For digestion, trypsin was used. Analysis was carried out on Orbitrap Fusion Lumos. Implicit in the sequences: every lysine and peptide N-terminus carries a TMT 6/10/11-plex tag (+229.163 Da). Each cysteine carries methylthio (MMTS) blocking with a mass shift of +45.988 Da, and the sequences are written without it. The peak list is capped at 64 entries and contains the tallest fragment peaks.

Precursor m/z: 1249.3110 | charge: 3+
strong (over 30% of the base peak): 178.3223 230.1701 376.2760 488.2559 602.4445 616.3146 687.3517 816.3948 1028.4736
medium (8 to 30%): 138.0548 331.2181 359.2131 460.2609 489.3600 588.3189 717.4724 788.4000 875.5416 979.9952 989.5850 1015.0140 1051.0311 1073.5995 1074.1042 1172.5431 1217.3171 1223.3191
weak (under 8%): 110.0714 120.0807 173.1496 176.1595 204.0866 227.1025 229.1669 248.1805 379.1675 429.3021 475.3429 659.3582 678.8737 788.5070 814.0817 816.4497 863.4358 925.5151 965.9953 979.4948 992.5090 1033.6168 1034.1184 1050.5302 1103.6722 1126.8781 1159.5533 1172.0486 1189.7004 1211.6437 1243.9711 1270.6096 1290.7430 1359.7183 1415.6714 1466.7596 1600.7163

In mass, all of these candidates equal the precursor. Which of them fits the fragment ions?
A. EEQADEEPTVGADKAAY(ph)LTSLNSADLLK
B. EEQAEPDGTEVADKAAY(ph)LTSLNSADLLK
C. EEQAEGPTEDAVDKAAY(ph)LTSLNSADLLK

EEQAEPDGTEVADKAAY(ph)LTSLNSADLLK, option B.

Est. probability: 98%
Marked peaks: 227.1025 = internal EP | 230.1701 = whole tag | 331.2181 = a1+ | 359.2131 = b1+ | 376.2760 = y1+ | 429.3021 = internal KA | 460.2609 = a2+ | 488.2559 = b2+ | 489.3600 = y2+ | 588.3189 = a3+ | 602.4445 = y3+ | 616.3146 = b3+ | 659.3582 = a4+ | 687.3517 = b4+ | 717.4724 = y4+ | 788.4000 = a5+ | 788.5070 = y5+ | 816.3948 = b5+ | 875.5416 = y6+ | 979.4948 = b14++ | 979.9952 = b14++ isotope | 989.5850 = y7+ | 1015.0140 = b15++ | 1028.4736 = b7+ | 1050.5302 = b16++ | 1051.0311 = b16++ isotope | 1073.5995 = y15++ | 1074.1042 = y15++ isotope | 1172.0486 = b17++ | 1172.5431 = b17++ isotope | 1189.7004 = y9+ | 1290.7430 = y10+ | 1359.7183 = y21++ | 1600.7163 = b13+